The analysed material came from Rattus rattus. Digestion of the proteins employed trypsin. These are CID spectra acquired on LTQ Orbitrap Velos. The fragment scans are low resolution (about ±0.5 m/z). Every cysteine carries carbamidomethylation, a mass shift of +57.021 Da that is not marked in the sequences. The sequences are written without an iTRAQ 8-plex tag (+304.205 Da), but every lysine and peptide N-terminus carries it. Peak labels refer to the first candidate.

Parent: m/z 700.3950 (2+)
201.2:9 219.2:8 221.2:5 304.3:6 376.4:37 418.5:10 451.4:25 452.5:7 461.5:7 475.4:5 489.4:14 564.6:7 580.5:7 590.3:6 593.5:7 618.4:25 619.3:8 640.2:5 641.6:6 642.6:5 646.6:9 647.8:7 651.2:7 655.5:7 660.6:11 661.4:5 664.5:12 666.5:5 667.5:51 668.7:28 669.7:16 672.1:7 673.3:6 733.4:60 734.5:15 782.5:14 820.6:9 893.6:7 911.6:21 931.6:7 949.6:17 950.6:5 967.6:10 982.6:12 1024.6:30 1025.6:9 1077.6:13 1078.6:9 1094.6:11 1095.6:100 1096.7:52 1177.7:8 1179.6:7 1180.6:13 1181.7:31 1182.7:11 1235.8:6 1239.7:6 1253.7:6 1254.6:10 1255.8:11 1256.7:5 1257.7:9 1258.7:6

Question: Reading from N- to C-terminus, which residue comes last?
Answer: It is lysine (K).

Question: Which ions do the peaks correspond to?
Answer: {"451.4": "y1 +K", "580.5": "y2 +E", "667.5": "y3 +S", "782.5": "y4 +D", "911.6": "y5 +E", "1024.6": "y6 +L", "376.4": "b1 +A", "489.4": "b2 +L", "618.4": "b3 +E", "733.4": "b4 +D", "820.6": "b5 +S", "949.6": "b6 +E", "893.6": "y5-H2O", "931.6": "b6-H2O", "461.5": "a2", "452.5": "y1 isotope", "619.3": "b3 isotope", "668.7": "y3 isotope", "734.5": "b4 isotope", "950.6": "b6 isotope", "1025.6": "y6 isotope"}

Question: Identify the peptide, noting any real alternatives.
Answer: ALEDSEK (secure, 99%)

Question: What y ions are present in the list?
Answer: y1, y2, y3, y4, y5 and y6.

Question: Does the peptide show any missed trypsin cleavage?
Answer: Missed sites: 0.